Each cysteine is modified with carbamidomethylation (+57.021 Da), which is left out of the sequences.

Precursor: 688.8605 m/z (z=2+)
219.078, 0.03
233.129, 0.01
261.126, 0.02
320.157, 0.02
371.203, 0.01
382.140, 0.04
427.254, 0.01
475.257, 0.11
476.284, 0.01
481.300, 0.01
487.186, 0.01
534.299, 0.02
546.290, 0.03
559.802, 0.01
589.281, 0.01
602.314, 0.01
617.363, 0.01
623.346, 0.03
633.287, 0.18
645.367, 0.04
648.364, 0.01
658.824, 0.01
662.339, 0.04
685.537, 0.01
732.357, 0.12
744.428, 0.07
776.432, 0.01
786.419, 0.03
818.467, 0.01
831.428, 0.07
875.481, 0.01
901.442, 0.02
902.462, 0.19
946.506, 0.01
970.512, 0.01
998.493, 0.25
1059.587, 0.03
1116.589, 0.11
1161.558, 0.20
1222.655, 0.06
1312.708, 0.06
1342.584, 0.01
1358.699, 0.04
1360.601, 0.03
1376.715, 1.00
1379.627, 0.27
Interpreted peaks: precursor = 1376.715, y8 = 902.462, y5 = 633.287, y6 = 732.357, y9 = 1116.589, b3 = 475.257, y7 = 831.428, b6 = 744.428, b5 = 645.367, b4 = 546.290, b2 = 261.126, PEME internal = 487.186, b8 = 970.512, a5 = 617.363, a2 = 233.129
ID: M(ox)IK(hib)AVVPEMEK
Match probability: 90%
Also possible: none in contention
PTMs: oxidation on M1 and hydroxyisobutyrylation on K3
Theoretical neutral mass: 1375.7091 Da
From protein: Dehydrogenase/reductase SDR family member 4 (Dhrs4, Q99LB2)
Neutral mass: 1375.706 Da
Cleavage: one end was not made by the enzyme

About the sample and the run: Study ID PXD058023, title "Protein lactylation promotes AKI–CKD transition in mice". The specimen is from Mus musculus. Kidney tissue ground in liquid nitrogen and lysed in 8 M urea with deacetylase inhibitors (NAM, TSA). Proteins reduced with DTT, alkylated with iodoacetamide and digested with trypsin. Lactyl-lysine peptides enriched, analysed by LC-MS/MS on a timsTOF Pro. Sample details: material: kidney. enzyme=trypsin. Instrument | timsTOF Pro. Multiply charged fragments may be listed at their singly charged m/z, since the data were charge-deconvoluted.